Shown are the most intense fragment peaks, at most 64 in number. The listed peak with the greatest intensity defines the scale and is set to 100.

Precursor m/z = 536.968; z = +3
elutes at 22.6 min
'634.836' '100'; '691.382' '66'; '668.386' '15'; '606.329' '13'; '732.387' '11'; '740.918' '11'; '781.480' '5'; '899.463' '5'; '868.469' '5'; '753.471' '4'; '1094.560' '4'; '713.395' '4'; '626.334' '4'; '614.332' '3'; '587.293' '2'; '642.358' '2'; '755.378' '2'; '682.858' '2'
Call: GAVIGGVRGEAGALPER
Probability: 0.90
Runners-up: n/a
Mods: none
Elemental formula: C68H117N23O22
Explained intensity: 77%
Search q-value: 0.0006
Residues whose order the peaks leave open: G1-A2, G6-R8, G9-E10, G12-R17
Assignments:
634.836 → y13++
691.382 → y14++
606.329 → y12++
740.918 → y15++
899.463 → y9
713.395 → y7
642.358 → y6

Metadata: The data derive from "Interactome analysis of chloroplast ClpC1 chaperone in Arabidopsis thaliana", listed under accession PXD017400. The sample analysed here came from Arabidopsis thaliana. In vivo substrate trapping of the chloroplast chaperone CLPC1 in Arabidopsis thaliana. Rosette leaf extracts from plants expressing STREPII-tagged CLPC1 wild type or a Walker B trap mutant were affinity purified and analysed by gel-slice LC-MS/MS to find enriched interactors. The sample: material: rosette leaf, StrepTactin affinity eluate. The protease used was trypsin. Mass spectrometer used: Q Exactive.